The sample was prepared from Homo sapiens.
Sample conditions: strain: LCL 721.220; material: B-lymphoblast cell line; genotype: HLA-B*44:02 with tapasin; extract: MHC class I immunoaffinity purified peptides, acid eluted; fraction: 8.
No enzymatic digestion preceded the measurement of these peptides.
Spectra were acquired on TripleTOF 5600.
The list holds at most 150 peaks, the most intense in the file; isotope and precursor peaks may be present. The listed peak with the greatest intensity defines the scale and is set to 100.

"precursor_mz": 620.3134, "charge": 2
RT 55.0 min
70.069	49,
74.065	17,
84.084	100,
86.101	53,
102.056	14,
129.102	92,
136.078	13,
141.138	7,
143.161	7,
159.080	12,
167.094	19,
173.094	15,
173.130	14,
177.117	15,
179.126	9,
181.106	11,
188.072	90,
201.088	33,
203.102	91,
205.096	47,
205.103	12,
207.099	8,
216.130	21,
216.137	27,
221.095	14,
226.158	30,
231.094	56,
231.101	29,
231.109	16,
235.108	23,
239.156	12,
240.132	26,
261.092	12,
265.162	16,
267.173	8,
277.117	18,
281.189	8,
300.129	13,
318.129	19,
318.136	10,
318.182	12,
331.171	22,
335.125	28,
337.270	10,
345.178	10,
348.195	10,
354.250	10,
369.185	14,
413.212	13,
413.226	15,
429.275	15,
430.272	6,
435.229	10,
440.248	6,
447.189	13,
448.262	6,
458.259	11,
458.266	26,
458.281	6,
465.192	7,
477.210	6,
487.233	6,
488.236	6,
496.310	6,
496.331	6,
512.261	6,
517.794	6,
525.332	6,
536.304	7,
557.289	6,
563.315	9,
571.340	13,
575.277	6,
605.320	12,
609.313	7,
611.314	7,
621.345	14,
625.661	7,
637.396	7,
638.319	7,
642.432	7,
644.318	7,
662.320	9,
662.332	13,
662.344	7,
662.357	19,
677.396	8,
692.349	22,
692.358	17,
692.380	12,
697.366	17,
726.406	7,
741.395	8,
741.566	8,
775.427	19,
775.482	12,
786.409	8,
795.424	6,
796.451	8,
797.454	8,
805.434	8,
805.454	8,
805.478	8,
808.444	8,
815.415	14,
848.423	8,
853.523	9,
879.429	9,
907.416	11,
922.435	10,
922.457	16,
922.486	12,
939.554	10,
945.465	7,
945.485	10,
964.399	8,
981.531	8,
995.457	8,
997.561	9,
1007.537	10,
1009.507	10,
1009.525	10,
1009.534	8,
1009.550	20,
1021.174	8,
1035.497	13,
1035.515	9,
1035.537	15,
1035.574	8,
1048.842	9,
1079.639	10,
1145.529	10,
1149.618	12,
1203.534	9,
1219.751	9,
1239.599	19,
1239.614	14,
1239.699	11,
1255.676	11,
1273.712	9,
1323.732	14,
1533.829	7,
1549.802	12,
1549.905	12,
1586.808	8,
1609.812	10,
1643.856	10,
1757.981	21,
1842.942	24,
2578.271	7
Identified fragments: 205.096 is y1 +W | 318.182 is y2 +I | 662.357 is y5 +SKE | 775.427 is y6 +L | 922.486 is y7 +F | 1009.525 is y8 +S | 231.101 is b2 +TE | 318.129 is b3 +S | 465.192 is b4 +F | 922.457 is b8 | 1035.537 is b9 +I | 447.189 is b4-H2O | 203.102 is a2 | 1007.537 is a9 | 611.314 is prec-H2O^2 | 102.056 is imm. E
Peptide call: TESFLSKEIW
Confidence: 0.90
Not ruled out: nothing close
Calculated monoisotopic mass: 1238.6183 Da | Matched intensity: 15% | Backbone bonds with an ion: 6 of 9 | Protein match: Acyl-coenzyme A diphosphatase NUDT19 (NUDT19, A8MXV4) | Protein positions: 246-255 | Organism: Homo sapiens | Measured neutral mass: 1238.612 Da | Order not fixed by the main ion series: T1-E2, S6-E8